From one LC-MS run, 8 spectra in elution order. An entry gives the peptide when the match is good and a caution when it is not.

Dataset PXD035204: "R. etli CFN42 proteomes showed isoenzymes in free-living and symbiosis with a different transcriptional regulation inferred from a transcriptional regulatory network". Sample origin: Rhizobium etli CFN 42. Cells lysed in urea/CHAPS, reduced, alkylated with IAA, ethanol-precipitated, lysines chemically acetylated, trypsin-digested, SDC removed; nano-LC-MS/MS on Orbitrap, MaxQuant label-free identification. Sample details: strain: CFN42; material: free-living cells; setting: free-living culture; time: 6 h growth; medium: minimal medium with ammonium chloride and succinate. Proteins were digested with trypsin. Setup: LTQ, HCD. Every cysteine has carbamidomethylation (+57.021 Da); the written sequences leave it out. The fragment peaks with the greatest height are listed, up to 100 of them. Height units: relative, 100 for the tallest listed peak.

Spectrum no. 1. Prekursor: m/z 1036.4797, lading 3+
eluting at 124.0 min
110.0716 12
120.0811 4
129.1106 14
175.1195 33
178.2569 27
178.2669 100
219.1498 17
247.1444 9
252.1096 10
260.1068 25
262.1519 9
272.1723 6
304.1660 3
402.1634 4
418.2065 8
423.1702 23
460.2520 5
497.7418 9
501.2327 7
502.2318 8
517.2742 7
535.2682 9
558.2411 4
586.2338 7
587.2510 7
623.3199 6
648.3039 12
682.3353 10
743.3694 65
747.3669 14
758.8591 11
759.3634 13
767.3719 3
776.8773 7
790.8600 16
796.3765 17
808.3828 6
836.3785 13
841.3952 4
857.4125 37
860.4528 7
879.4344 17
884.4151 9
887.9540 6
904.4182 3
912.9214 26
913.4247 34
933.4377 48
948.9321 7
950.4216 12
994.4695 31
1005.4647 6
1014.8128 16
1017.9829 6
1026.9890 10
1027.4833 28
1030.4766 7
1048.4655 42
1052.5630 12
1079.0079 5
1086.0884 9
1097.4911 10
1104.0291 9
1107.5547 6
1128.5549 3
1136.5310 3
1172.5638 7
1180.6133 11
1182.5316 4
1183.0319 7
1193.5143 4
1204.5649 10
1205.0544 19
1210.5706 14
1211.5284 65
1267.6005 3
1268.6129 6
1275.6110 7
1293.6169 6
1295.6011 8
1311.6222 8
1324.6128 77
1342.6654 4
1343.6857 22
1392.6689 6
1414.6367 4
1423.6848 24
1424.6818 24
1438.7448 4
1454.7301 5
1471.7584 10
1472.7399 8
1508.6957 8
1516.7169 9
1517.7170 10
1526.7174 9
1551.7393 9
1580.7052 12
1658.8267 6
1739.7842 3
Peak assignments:
* 743.3694 = y6
* 1048.4655 = b17-NH3²⁺
* 857.4125 = y7
* 175.1195 = y1
* 994.4695 = y8
* 260.1068 = b2
* 423.1702 = b3
* 790.8600 = y13²⁺
* 1014.8128 = p-CH4SO³⁺
* 1210.5706 = b9
* 836.3785 = b6
* 759.3634 = y13-CH4SO²⁺ isotope
* 110.0716 = Imm-H
* 1580.7052 = y13
* 950.4216 = b7
* 758.8591 = y13-CH4SO²⁺
* 1517.7170 = y13-CH4SO isotope
* 1204.5649 = y20²⁺
* 1097.4911 = b8
* 1526.7174 = b12
* 1516.7169 = y13-CH4SO
* 497.7418 = y8²⁺
* 418.2065 = y3
* 1508.6957 = b12-H2O
* 1311.6222 = b10
* 1172.5638 = y20-CH4SO²⁺
* 1183.0319 = b19²⁺ isotope
* 517.2742 = y4
* 948.9321 = y16²⁺
* 1030.4766 = p-NH3³⁺
* 586.2338 = b4
* 587.2510 = internal PDM[+15.9949]NL
* 1107.5547 = y9
* 808.3828 = a6
* 1293.6169 = b10-H2O
* 1005.4647 = y17²⁺
* 1079.0079 = y18²⁺
* 120.0811 = Imm-F
* 558.2411 = a4
* 1182.5316 = b19²⁺
Proposed peptide: MQYYLHNFLTSQPDM[+15.9949]NLHNPEVQDR selected as M+1 (prob. 0.99)
Modified residues: oxidation on M15
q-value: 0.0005
Order not fixed by the main ion series: M1-Q2, S11-Q12, P13-N16, P20-E21, Q23-D24

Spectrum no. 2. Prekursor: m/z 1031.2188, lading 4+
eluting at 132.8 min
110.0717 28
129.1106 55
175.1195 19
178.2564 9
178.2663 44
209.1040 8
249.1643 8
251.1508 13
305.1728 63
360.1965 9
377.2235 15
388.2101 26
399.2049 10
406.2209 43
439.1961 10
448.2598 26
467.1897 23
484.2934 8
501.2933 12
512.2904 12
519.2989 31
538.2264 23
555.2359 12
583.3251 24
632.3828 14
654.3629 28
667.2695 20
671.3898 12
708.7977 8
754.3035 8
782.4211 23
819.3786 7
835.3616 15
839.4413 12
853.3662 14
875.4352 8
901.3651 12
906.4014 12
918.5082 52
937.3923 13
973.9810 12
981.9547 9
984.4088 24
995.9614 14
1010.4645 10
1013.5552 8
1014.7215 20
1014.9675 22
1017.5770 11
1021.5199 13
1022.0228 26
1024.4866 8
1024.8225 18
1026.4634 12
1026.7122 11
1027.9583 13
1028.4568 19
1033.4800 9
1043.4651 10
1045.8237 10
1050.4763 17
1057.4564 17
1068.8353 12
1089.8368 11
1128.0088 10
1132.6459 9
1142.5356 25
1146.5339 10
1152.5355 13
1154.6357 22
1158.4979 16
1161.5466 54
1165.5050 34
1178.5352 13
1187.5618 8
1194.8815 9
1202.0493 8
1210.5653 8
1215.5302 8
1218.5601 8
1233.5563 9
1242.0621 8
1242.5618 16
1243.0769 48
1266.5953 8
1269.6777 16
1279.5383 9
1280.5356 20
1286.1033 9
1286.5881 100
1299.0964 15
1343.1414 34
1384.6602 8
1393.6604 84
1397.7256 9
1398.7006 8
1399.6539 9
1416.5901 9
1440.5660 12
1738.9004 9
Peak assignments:
* 1343.1414 = b25-H2O²⁺
* 110.0717 = Imm-H
* 984.4088 = b9
* 538.2264 = b5
* 467.1897 = b4
* 1280.5356 = y10 isotope
* 667.2695 = b6
* 1028.4568 = y17²⁺ isotope
* 175.1195 = y1
* 1242.5618 = y21²⁺ isotope
* 835.3616 = b8-H2O
* 853.3662 = b8
* 995.9614 = y17-CH4SO²⁺
* 1027.9583 = y17²⁺
* 439.1961 = a4
* 1045.8237 = y27³⁺
* 1279.5383 = y10
* 1233.5563 = y21-NH3²⁺
* 1416.5901 = y11
* 1242.0621 = y21²⁺
* 754.3035 = b7
* 708.7977 = y11²⁺
* 1215.5302 = y10-CH4SO
Proposed peptide: AEEHAESVMPGFTHLQTAQPVTFGHHCMAYVEM[+15.9949]FGR selected as M+3 (prob. 0.35); or AEEHAESVMPGFTHLQTAQPVTFGHHCM[+15.9949]AYVEMFGR selected as M+3 (prob. 0.35); or AEEHAESVMPGFTHLQTAQ[+0.9840]PVTFGHHCMAYVEM[+15.9949]FGR selected as M+2 (prob. 0.15); or anything else (prob. 0.15)

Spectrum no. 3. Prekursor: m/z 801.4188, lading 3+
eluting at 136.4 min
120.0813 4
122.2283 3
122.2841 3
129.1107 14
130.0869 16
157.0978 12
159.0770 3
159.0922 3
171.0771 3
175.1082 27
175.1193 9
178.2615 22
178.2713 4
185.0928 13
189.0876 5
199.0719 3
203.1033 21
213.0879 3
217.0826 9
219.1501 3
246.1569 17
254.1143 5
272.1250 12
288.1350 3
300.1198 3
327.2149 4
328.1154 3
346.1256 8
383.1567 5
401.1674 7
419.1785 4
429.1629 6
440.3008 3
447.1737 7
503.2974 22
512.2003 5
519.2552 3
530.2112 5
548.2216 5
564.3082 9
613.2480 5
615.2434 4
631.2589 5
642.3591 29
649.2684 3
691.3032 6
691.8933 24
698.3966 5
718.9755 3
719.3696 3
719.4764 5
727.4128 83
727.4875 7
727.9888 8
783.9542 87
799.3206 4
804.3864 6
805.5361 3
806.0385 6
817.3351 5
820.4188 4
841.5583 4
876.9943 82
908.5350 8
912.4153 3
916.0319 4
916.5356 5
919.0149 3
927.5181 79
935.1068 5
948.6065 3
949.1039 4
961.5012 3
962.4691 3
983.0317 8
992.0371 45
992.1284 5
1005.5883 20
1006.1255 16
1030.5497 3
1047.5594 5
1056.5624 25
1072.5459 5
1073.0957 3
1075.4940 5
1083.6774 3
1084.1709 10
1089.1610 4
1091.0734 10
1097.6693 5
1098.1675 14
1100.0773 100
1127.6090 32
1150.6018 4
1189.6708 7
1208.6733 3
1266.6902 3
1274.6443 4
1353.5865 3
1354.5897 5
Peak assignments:
* 1100.0773 = y20²⁺
* 783.9542 = y15²⁺
* 727.4128 = y14²⁺
* 876.9943 = y16²⁺
* 927.5181 = y17²⁺
* 992.0371 = y18²⁺
* 1127.6090 = y11
* 642.3591 = y12²⁺
* 175.1082 = a2
* 1056.5624 = y19²⁺
* 691.8933 = y13²⁺
* 203.1033 = b2
* 246.1569 = y2
* 185.0928 = b2-H2O
* 272.1250 = b3-H2O
* 1091.0734 = y20-H2O²⁺
* 217.0826 = internal SE
* 564.3082 = y11²⁺
* 175.1193 = y1
* 346.1256 = internal SEE
* 983.0317 = y18-H2O²⁺
* 447.1737 = internal TSEE
* 401.1674 = b4-H2O
* 530.2112 = b5-H2O
* 817.3351 = b7-H2O
* 189.0876 = internal TS
* 548.2216 = b5
* 1047.5594 = y19-H2O²⁺
* 631.2589 = b6-H2O
* 1150.6018 = y21²⁺
* 327.2149 = internal AVR
* 419.1785 = b4
* 820.4188 = y8
* 1274.6443 = b11
* 519.2552 = y5
* 288.1350 = internal TW
* 1030.5497 = y10
* 199.0719 = internal SE-H2O
* 440.3008 = internal IAVR
* 328.1154 = internal SEE-H2O
* 159.0922 = Imm-W
* 719.3696 = y7
* 1266.6902 = y12-NH3
* 171.0771 = internal TS-H2O
* 649.2684 = b6
Proposed peptide: TTSEETWIAVRPPLTSISGEAR selected as M+1 (prob. 0.99)
Modified residues: none
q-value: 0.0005
Order not fixed by the main ion series: P13-L14, S16-I17, S18-E20

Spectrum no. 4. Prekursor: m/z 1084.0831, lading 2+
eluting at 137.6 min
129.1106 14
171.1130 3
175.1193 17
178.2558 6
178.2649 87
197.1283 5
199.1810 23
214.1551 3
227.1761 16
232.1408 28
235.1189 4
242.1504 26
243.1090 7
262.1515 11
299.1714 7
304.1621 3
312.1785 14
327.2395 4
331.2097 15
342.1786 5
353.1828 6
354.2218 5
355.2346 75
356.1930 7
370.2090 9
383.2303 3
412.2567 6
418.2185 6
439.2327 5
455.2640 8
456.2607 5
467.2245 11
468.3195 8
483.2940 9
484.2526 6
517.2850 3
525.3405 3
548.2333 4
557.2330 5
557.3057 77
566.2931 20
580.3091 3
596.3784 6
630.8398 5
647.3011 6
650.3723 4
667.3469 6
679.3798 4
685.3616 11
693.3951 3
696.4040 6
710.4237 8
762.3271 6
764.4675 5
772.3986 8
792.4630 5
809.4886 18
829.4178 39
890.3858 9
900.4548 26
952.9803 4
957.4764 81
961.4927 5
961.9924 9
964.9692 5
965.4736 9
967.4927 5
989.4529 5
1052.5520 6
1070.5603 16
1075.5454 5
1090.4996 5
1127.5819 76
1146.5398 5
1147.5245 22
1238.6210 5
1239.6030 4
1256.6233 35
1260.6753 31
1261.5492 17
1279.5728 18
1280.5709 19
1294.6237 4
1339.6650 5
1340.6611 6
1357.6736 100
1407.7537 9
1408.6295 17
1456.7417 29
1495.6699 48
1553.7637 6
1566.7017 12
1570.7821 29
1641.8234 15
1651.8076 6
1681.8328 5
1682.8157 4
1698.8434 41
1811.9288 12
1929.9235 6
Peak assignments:
* 1357.6736 = y14
* 957.4764 = y10
* 557.3057 = y5
* 1127.5819 = y12
* 355.2346 = b3
* 1698.8434 = y18
* 829.4178 = y8
* 1256.6233 = y13
* 1570.7821 = y16
* 1456.7417 = y15
* 232.1408 = y2
* 242.1504 = internal IQ
* 900.4548 = y9
* 199.1810 = a2
* 809.4886 = b8
* 175.1193 = y1
* 1070.5603 = y11
* 227.1761 = b2
* 1641.8234 = y17
* 331.2097 = y3
* 1811.9288 = y19
* 685.3616 = y6
* 961.9924 = y20-NH3²⁺
* 370.2090 = internal QLGA
* 710.4237 = b7
* 468.3195 = b4
* 772.3986 = y7
* 243.1090 = internal GAN
* 299.1714 = internal QLG
* 356.1930 = internal LGAN
* 412.2567 = internal IQLG
* 1340.6611 = y14-H2O isotope
* 667.3469 = y6-H2O
* 596.3784 = b6
* 1553.7637 = y16-NH3
* 1052.5520 = y11-H2O
* 1339.6650 = y14-H2O
* 1238.6210 = y13-H2O
* 342.1786 = internal GANV
* 961.4927 = y20-H2O²⁺
* 792.4630 = b8-NH3
* 327.2395 = a3
* 1239.6030 = y13-NH3
* 171.1130 = internal LG
* 693.3951 = b7-NH3
* 214.1551 = internal IQ-CO
* 525.3405 = b5
Proposed peptide: IIQLGANVTEGLGAGSQPEVGR selected as M+1 (prob. 0.99)
Modified residues: none
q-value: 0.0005
Order not fixed by the main ion series: P18-E19

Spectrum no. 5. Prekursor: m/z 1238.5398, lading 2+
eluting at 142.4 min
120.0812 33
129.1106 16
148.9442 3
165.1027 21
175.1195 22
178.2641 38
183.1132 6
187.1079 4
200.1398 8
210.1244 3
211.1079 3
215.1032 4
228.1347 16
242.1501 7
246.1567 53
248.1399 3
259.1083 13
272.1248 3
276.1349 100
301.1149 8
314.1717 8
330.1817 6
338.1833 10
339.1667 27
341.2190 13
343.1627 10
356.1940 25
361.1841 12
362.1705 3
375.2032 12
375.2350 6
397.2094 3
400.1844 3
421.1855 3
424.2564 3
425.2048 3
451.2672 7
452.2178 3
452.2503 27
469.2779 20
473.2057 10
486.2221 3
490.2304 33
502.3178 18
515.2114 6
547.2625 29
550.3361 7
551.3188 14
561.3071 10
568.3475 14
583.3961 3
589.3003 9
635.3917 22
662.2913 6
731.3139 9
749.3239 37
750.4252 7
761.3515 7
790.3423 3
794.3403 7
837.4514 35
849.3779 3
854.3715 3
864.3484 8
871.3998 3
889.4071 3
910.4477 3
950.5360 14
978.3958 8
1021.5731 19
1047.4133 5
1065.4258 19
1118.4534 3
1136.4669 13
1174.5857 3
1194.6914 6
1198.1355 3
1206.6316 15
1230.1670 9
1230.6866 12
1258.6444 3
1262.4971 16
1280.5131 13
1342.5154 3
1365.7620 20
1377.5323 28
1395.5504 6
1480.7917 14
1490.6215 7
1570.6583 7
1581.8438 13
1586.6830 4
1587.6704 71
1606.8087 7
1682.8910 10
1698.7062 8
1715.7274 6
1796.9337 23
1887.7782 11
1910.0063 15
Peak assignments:
* 276.1349 = b2
* 1587.6704 = y15
* 246.1567 = y2
* 749.3239 = y6
* 120.0812 = Imm-F
* 490.2304 = b4
* 547.2625 = y4
* 1377.5323 = y13
* 175.1195 = y1
* 1065.4258 = y9
* 1262.4971 = y12-H2O
* 228.1347 = internal QV
* 1280.5131 = y12
* 1136.4669 = y10
* 259.1083 = b2-NH3
* 375.2032 = b3
* 361.1841 = y3
* 1887.7782 = y18
* 343.1627 = internal QVD
* 561.3071 = a5
* 473.2057 = b4-NH3
* 589.3003 = b5
* 731.3139 = y6-H2O
* 314.1717 = internal VDV
* 864.3484 = y7
* 978.3958 = y8
* 301.1149 = internal GDQ
* 1698.7062 = y16-NH3
* 200.1398 = internal QV-CO
* 794.3403 = y15²⁺
* 1570.6583 = y15-NH3
* 761.3515 = b7
* 1490.6215 = y14
* 1715.7274 = y16
* 183.1132 = internal LN[-17.0265]-CO
* 662.2913 = y5
* 1047.4133 = y9-H2O
* 187.1079 = internal VD-CO
* 215.1032 = internal VD
* 400.1844 = internal VGDQ
* 272.1248 = internal DVG
* 1118.4534 = y10-H2O
* 871.3998 = b8-H2O
* 452.2178 = internal PLN[-17.0265]GS
* 211.1079 = internal LN[-17.0265]
* 889.4071 = b8
* 248.1399 = a2
Proposed peptide: FQVDVGDQPLN[-17.0265]GSASNDSDWDAR (prob. 0.75); or anything else (prob. 0.25)

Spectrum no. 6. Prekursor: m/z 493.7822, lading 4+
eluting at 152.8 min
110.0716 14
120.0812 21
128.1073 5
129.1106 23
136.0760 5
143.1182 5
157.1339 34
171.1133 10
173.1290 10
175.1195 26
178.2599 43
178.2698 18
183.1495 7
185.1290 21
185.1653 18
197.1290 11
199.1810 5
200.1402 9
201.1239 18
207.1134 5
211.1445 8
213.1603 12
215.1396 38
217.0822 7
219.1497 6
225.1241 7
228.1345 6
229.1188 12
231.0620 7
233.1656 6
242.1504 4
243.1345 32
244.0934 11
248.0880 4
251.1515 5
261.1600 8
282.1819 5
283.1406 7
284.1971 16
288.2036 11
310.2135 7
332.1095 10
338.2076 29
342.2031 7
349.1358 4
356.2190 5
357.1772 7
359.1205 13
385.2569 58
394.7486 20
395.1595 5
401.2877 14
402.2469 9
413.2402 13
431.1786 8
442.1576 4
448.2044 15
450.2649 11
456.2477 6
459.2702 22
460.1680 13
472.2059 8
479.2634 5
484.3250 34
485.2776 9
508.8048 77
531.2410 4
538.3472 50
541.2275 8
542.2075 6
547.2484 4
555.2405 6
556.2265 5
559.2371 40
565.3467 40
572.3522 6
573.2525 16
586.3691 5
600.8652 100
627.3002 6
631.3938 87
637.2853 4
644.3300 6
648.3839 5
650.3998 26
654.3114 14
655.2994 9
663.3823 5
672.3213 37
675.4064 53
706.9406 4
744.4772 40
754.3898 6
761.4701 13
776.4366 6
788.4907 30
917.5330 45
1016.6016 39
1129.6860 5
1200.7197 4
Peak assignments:
* 600.8652 = y10²⁺
* 508.8048 = y8²⁺
* 675.4064 = y5
* 538.3472 = y4
* 917.5330 = y7
* 559.2371 = b5
* 565.3467 = y9²⁺
* 1016.6016 = y8
* 215.1396 = internal EL-CO
* 672.3213 = b6
* 157.1339 = internal AI-CO
* 243.1345 = internal EL
* 788.4907 = y6
* 338.2076 = y5²⁺
* 175.1195 = y1
* 650.3998 = y11²⁺
* 459.2702 = y7²⁺
* 185.1290 = internal AI
* 394.7486 = y6²⁺
* 201.1239 = b2
* 185.1653 = internal LV-CO
* 284.1971 = internal LVA
* 401.2877 = y3
* 110.0716 = Imm-H
* 654.3114 = b6-H2O
* 359.1205 = internal DDQ
* 413.2402 = internal AIVE
* 460.1680 = internal TDDQ
* 229.1188 = internal VE
* 213.1603 = internal LV
* 450.2649 = y7-H2O²⁺
* 288.2036 = y2
* 244.0934 = internal DQ
* 173.1290 = a2
* 332.1095 = internal TDD
* 171.1133 = internal VA
* 655.2994 = b6-NH3
* 472.2059 = internal DDQL
* 541.2275 = b5-H2O
* 431.1786 = b4
* 231.0620 = internal DD
* 342.2031 = internal IVE
* 217.0822 = internal TD
* 357.1772 = internal DQL
* 225.1241 = internal EL-H2O
* 644.3300 = a6
* 542.2075 = b5-NH3
* 456.2477 = internal DQLV
* 479.2634 = internal VELH
* 1129.6860 = y9
* 251.1515 = internal LH
* 143.1182 = internal VA-CO
* 706.9406 = y12²⁺
* 531.2410 = a5
* 1200.7197 = y10
* 242.1504 = internal QL
Proposed peptide: VTDDQLVAIVELHHLLR selected as M+1 (prob. 0.99)
Modified residues: none
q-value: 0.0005
Order not fixed by the main ion series: V1-T2

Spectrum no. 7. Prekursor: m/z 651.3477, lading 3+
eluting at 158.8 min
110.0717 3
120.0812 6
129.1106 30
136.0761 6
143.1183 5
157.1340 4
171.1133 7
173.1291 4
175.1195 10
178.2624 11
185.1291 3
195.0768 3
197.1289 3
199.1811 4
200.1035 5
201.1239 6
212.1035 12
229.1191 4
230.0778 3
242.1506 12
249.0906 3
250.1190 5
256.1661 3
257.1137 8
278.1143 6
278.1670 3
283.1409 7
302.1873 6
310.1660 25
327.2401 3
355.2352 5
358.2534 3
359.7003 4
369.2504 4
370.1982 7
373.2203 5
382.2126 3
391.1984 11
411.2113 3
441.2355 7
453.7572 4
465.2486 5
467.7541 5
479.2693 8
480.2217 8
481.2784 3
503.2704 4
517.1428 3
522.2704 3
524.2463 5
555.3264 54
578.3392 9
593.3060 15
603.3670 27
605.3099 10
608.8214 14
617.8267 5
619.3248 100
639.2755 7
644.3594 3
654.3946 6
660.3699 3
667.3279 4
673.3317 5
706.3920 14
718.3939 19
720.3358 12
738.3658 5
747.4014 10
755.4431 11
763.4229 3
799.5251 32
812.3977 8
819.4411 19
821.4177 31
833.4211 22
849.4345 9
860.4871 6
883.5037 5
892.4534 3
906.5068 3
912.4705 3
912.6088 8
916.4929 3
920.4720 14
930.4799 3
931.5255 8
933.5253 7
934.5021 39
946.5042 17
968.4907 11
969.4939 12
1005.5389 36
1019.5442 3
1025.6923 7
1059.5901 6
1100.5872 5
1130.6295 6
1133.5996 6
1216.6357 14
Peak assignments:
* 619.3248 = y5
* 555.3264 = y5-CH4SO
* 934.5021 = b8
* 1005.5389 = b9
* 821.4177 = b7
* 310.1660 = y5²⁺
* 819.4411 = y7
* 718.3939 = y6
* 593.3060 = b5
* 608.8214 = b11-H2O²⁺
* 1216.6357 = b11-H2O
* 706.3920 = b6
* 755.4431 = y7-CH4SO
* 175.1195 = y1
* 480.2217 = b4
* 1133.5996 = b10
* 654.3946 = y6-CH4SO
* 617.8267 = b11²⁺
* 467.7541 = b8²⁺
* 465.2486 = y8-H2O²⁺
* 883.5037 = y8-CH4SO
* 503.2704 = b9²⁺
* 359.7003 = y6²⁺
* 230.0778 = b2
* 110.0717 = Imm-H
* 278.1670 = y5-CH4SO²⁺
* 411.2113 = b7²⁺
* 930.4799 = y8-NH3
* 916.4929 = b8-H2O
* 906.5068 = a8
* 522.2704 = y4
Proposed peptide: N[+0.9840]NIHIIDLAQTVPM[+15.9949]LSR (prob. 0.85); or NN[+0.9840]IHIIDLAQTVPM[+15.9949]LSR (prob. 0.15)
The fragments leave the site open.
Modified residues: deamidation on N1 and oxidation on M14
Error: +0.8 ppm
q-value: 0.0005
Order not fixed by the main ion series: N1-N2, I3-H4, M14-S16

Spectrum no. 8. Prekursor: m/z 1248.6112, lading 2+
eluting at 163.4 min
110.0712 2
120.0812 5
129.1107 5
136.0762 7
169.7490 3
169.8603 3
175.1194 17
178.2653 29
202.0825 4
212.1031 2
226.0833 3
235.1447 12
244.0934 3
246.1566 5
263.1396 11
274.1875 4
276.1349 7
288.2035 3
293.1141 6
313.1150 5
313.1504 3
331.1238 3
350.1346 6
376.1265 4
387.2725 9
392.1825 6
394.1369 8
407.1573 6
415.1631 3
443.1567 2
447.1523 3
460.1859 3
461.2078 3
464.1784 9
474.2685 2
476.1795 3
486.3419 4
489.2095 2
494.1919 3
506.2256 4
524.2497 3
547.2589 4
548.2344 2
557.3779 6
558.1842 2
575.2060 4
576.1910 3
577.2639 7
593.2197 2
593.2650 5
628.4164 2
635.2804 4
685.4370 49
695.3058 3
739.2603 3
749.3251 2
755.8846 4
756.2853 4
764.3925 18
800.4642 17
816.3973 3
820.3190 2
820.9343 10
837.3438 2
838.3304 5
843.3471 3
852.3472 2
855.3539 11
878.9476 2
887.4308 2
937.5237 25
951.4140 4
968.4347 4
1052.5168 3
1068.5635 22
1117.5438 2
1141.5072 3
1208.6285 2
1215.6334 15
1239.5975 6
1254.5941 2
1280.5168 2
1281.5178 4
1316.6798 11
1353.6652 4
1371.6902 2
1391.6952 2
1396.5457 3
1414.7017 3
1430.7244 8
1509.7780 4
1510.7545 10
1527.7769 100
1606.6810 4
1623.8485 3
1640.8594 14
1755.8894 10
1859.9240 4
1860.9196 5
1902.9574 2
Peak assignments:
* 1527.7769 = y14
* 685.4370 = y7
* 937.5237 = y9
* 1068.5635 = y10
* 764.3925 = y14²⁺
* 175.1194 = y1
* 800.4642 = y8
* 1215.6334 = y11
* 1640.8594 = y15
* 235.1447 = a2
* 263.1396 = b2
* 1316.6798 = y12
* 855.3539 = b7
* 1510.7545 = y14-NH3
* 1755.8894 = y16
* 820.9343 = y15²⁺
* 387.2725 = y3
* 464.1784 = internal NSFD
* 1430.7244 = y13
* 136.0762 = Imm-Y
* 392.1825 = b3
* 293.1141 = internal YE
* 350.1346 = internal SFD
* 407.1573 = internal YEN
* 557.3779 = y5
* 1239.5975 = p-NH3²⁺
* 838.3304 = b7-NH3
* 313.1150 = internal ENS-H2O
* 120.0812 = Imm-F
* 1509.7780 = y14-H2O
* 486.3419 = y4
* 755.8846 = y14-NH3²⁺
* 202.0825 = internal NS
* 274.1875 = y2
* 506.2256 = b4
* 968.4347 = b8
* 951.4140 = b8-NH3
* 313.1504 = internal PNT
* 1052.5168 = y19²⁺
* 244.0934 = internal EN
* 226.0833 = internal EN-H2O
* 331.1238 = internal ENS
* 494.1919 = internal YENS
* 1623.8485 = y15-NH3
* 837.3438 = b7-H2O
* 1902.9574 = y17
* 212.1031 = internal PN
* 110.0712 = Imm-H
* 628.4164 = y6
Proposed peptide: VYENSFDLPNTFMHDGAAVLVR selected as M+1 (prob. 0.99)
Modified residues: none
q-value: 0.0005
Order not fixed by the main ion series: V1-Y2